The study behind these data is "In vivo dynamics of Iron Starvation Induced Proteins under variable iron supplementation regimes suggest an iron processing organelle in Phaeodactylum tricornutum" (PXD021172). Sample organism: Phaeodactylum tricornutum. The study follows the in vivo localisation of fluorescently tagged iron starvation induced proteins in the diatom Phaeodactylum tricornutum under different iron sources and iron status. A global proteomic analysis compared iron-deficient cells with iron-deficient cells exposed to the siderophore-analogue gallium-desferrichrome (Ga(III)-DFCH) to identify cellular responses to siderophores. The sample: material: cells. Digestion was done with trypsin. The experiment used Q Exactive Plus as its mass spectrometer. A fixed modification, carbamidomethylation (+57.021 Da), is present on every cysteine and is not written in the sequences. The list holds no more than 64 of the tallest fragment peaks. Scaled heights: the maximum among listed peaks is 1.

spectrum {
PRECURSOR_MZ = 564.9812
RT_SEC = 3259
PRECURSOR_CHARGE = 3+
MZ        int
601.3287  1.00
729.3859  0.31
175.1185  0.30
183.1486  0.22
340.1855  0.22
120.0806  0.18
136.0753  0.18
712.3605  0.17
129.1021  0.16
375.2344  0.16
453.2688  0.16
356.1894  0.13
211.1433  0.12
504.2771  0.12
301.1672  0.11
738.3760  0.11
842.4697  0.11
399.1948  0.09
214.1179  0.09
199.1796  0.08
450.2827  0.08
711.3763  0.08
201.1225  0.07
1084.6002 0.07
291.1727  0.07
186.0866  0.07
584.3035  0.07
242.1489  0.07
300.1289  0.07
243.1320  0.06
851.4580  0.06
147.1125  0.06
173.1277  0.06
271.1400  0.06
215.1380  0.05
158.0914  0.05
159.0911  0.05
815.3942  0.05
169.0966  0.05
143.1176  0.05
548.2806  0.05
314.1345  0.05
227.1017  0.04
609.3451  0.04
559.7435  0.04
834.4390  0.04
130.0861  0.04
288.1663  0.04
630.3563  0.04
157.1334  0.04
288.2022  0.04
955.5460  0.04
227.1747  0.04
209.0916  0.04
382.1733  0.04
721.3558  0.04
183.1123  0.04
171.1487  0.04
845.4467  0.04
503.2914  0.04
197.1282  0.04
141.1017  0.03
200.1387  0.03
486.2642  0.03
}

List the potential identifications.
VNGQPIELIQPESLR
Confidence in the match: 99%
Other contenders: -

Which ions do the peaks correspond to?
601.3287 y5, 729.3859 y6, 175.1185 y1, 183.1486 internal PI-CO, 340.1855 internal PIE, 712.3605 y6-NH3, 375.2344 y3, 453.2688 internal PIEL, 356.1894 y6-H2O^2+, 211.1433 internal PI, 504.2771 y4, 301.1672 y5^2+, 738.3760 b7, 842.4697 y7, 399.1948 b4, 214.1179 b2, 199.1796 internal LI-CO, 711.3763 y6-H2O, 201.1225 internal SL, 1084.6002 y9, 186.0866 internal GQ, 584.3035 y5-NH3, 242.1489 internal IQ, 300.1289 internal NGQ, 243.1320 internal IE, 851.4580 b8, 173.1277 internal SL-CO, 271.1400 b3, 215.1380 internal IE-CO, 158.0914 y1-NH3, 314.1345 internal PES, 227.1017 internal PE, 834.4390 b8-NH3, 288.2022 y2, 955.5460 y8, 227.1747 internal LI, 209.0916 internal PE-H2O, 382.1733 b4-NH3, 721.3558 b7-NH3, 183.1123 internal SL-H2O, 486.2642 y4-H2O

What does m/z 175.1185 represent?
mz=175.1185; ion=y1; description=the last residue (R), charge 1+

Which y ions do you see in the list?
y1, y2, y3, y4, y5, y6, y7, y8 and y9.